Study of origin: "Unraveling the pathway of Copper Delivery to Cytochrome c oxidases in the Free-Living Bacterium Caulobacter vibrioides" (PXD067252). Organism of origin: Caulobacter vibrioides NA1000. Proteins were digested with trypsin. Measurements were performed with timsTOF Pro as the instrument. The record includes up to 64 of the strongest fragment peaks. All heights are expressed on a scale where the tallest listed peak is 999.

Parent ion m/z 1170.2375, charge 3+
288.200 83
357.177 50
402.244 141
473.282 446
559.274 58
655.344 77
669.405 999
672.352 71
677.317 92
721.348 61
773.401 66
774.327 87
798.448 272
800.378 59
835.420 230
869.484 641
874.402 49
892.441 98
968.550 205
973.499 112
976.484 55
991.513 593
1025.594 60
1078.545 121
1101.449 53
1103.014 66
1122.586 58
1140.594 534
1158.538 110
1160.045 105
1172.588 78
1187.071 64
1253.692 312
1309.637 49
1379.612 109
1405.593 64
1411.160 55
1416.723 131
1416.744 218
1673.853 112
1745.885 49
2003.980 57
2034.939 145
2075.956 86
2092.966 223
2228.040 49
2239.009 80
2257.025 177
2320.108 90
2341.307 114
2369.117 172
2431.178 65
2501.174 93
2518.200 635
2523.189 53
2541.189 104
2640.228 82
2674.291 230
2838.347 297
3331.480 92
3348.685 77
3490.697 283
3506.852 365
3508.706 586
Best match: TTLNELYGVSLNSDQEAQEYLN(deam)GVAEPVANIR [probable, 95%]
Chemical formula: C151H238N40O56
Backbone bonds with an ion: 18 of 31
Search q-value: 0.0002
Taxon: Caulobacter vibrioides
Residues the ladder does not order: T1-E5, L11-A17, N22-G23, P27-V28, I31-R32
Explained peaks: y2 (288.200); internal-LNE (357.177); y3 (402.244); y4 (473.282); b5 (559.274); y6 (669.405); b6 (672.352); y14^2+ (773.401); y7 (798.448); b7 (835.420); y8 (869.484); b8 (892.441); y9 (968.550); b9-18 (973.499); b9 (991.513); b10 (1078.545); y11-18 (1122.586); y11 (1140.594); y12 (1253.692); y13 (1416.744); y15 (1673.853); b19-17 (2075.956); b19 (2092.966); b20-17 (2239.009); b21 (2369.117); y22 (2431.178); y23-17 (2501.174); y23 (2518.200); b23 (2541.189); b24 (2640.228); y25 (2674.291); p (3508.706)